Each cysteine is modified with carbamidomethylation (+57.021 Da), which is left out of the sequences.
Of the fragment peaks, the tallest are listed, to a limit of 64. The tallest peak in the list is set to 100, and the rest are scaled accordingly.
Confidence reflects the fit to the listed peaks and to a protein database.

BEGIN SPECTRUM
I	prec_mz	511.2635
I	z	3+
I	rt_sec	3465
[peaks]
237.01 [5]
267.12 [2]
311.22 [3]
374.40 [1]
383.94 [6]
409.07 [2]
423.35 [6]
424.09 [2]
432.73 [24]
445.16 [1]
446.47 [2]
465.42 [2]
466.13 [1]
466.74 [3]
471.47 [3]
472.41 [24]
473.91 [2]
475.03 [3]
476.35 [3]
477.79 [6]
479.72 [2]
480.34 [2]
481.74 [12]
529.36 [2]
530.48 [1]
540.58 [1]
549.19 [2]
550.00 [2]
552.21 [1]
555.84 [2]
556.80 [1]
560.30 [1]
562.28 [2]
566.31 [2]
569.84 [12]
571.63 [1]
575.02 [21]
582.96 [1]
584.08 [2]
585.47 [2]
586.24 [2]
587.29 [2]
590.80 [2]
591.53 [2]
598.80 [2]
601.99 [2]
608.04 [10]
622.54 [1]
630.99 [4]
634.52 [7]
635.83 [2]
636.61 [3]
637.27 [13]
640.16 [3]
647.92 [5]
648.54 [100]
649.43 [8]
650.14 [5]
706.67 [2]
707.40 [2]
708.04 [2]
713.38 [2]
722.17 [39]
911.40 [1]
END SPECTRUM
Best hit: DRHVINREQFFA
Assignment confidence: 99%
Not ruled out: nothing close
Calculated mass: 1530.7692 Da | Backbone bonds with an ion: 6 of 11 | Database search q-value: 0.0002 | Taxon: Schizosaccharomyces pombe
Explained peaks:
* 237.01 = y(2)
* 311.22 = b(5)++
* 409.07 = b(3)
* 432.73 = b(10)+++
* 481.74 = b(11)+++
* 562.28 = y(9)++
* 575.02 = b(9)++
* 630.99 = y(10)++
* 648.54 = b(10)++
* 722.17 = b(11)++

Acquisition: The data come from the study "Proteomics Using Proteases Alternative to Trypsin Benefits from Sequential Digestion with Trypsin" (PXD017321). The sample originates from Schizosaccharomyces pombe OY26. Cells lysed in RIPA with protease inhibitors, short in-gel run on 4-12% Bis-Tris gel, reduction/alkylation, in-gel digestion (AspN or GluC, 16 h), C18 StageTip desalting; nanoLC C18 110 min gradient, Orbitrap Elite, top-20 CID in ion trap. Conditions of this sample: strain: oy26; material: whole cell lysate; extract: in-gel digest with AspN. Digestion protease: Asp-N. Mass spectrometer LTQ Orbitrap Elite, fragmentation CID. Fragment masses are of low resolution, good to about 0.5 m/z.